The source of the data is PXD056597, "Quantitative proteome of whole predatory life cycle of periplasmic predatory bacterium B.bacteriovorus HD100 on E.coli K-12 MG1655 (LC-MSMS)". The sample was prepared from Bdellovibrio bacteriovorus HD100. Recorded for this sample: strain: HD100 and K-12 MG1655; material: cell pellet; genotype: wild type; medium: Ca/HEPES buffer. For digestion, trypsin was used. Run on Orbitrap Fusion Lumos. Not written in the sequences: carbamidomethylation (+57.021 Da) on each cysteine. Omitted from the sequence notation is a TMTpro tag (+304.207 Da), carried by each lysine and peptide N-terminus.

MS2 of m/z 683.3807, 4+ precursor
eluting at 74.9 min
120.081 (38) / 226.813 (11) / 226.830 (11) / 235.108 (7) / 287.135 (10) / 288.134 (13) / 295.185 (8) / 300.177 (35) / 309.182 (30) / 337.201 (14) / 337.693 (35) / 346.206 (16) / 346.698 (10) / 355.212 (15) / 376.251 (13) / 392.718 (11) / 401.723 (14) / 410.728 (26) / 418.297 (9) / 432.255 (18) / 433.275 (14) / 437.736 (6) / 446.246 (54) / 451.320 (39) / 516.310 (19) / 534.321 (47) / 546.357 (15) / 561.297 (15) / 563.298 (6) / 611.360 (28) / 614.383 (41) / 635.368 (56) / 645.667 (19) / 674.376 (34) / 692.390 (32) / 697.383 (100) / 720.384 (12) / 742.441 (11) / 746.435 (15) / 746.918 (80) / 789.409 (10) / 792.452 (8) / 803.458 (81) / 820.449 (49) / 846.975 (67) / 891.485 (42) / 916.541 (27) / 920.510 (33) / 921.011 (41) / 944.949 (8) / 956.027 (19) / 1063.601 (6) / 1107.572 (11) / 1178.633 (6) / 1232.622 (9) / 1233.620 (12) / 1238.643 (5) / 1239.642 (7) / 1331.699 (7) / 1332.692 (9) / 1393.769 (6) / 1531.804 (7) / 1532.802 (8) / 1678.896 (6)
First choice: AGTTGQAFSLVGDKDIESLGR
Match confidence: confident, 99%
Other candidates: none close
Mods: only the fixed ones | Theoretical neutral mass: 2729.4845 Da | Matched intensity: 67% | Cleavages seen: 17 of 20 | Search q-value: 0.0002 | Species: Bdellovibrio bacteriovorus | Precursor neutral mass: 2729.494 Da
Peak identities: 120.081 F immonium | 235.108 int. FS | 287.135 int. TGQ | 337.693 y6++ | 376.251 b1 | 432.255 y4 | 433.275 b2 | 446.246 y9+++ | 516.310 b3-H2O | 534.321 b3 | 561.297 y5 | 611.360 y8++ | 635.368 b4 | 674.376 y6 | 692.390 b5 | 697.383 y10++ | 720.384 int. GDKD | 746.918 y11++ | 789.409 y7 | 792.452 a6 | 803.458 y12++ | 820.449 b6 | 846.975 y13++ | 891.485 b7 | 920.510 y14++ | 921.011 y14++ 13C | 956.027 y15++ | 1107.572 b9-H2O | 1393.769 y10
Apparently also in the isolation window: LQAEGLFDQQYK/3 at m/z 683.38, with 451.320 y1 | 546.357 b2 | 614.383 y2 | 742.441 y3 | 746.435 b4 | 916.541 b6 | 1178.633 b8